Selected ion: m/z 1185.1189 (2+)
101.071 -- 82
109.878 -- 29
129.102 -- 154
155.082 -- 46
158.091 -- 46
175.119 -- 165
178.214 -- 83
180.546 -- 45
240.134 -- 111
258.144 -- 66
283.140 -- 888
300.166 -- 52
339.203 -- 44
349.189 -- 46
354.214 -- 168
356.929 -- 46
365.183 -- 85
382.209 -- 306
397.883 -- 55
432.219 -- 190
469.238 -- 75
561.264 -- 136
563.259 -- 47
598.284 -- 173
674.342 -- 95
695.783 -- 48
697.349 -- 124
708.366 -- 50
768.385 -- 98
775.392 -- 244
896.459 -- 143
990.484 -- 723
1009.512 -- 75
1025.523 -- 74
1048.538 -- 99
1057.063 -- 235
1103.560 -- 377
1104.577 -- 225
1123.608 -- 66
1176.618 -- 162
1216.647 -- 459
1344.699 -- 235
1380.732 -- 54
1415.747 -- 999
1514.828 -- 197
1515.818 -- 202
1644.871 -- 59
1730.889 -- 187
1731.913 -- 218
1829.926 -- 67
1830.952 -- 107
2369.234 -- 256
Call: EKPGQVSEVAQLISQTLEQER, secure
Mods: none
Elemental formula: C100H169N29O37
Theoretical neutral mass: 2368.2234 Da
Mass error: -0.1 ppm
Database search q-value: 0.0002
Order not shown by the fragments: E1-K2, P3-V6, S7-E8, S14-Q15, Q19-E20
What each peak is:
mz,ion
175.119,y1
432.219,y3
561.264,y4
674.342,y5
775.392,y6
990.484,y8
1103.560,y9
1216.647,y10
1344.699,y11
1415.747,y12
1514.828,y13
1730.889,y15
258.144,b2
1025.523,b10
158.091,y1-NH3
240.134,b2-H2O
2369.234,precursor
155.082,PG internal
283.140,PGQ internal
382.209,PGQV internal
469.238,PGQVS internal
598.284,PGQVSE internal
101.071,Q immonium

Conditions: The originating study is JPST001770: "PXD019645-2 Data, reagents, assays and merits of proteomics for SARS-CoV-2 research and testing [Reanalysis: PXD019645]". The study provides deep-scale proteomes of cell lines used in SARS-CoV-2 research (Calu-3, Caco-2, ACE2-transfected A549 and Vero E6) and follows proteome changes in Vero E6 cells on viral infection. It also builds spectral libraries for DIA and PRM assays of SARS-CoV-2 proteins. Proteolysis: trypsin. Which instrument? Orbitrap Fusion Lumos.